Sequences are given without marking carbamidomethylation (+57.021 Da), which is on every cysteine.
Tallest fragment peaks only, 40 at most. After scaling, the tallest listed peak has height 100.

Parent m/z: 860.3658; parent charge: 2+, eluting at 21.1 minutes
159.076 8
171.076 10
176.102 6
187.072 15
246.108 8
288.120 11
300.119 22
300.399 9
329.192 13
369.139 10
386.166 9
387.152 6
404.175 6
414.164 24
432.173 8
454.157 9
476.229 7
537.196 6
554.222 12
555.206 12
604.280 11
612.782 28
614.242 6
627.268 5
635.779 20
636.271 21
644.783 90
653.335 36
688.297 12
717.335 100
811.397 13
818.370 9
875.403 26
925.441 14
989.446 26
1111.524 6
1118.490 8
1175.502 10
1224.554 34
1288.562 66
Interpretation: GETGSP[Oxidation]GENGTP[Oxidation]GAM[Oxidation]GPR
Reliability: good, 90%
Modified residues: oxidation on P6, oxidation on P12 and oxidation on M15
Chemical formula: C66H106N22O30S
Theoretical neutral mass: 1718.7166 Da
Share of listed intensity explained: 84%
Protein: Col1a1 (Col1a1, D0PQG1)
Residues: 219-236
Measured neutral mass: 1718.717 Da
Order not fixed by the main ion series: G1-E2, G10-T11, G13-A14, G16-R18
Peak labels:
y7: 717.335
y13++: 644.783
y13: 1288.562
y7-CH4SO: 653.335
y13-CH4SO: 1224.554
y13-CH4SO++: 612.782
y10: 989.446
y9: 875.403
b5-H2O: 414.164
internal P[Oxidation]GE: 300.119
y13-NH3++: 636.271
y13-H2O++: 635.779
b2: 187.072
y3: 329.192
y14++: 688.297
b3: 288.120
y6: 604.280
y12: 1175.502
internal P[Oxidation]G: 171.076
internal NGTP[Oxidation]: 386.166
internal TGS: 246.108
y11: 1118.490
a2: 159.076
b5: 432.173
y4: 476.229
internal SP[Oxidation]GE: 387.152
a5: 404.175

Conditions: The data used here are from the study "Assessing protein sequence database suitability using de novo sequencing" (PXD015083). The study evaluates automated de novo peptide sequencing as a way to judge whether tandem mass spectra contain peptide spectra and whether a protein sequence database suits a sample from unsequenced species or mixed communities. Various samples were analysed, including human cells, nematodes, insects, cave bear bone, fish hydrogel and glacial silt; this run is the ampullae of Lorenzini hydrogel from a little skate. The protease here was trypsin. The fragmentation method was HCD.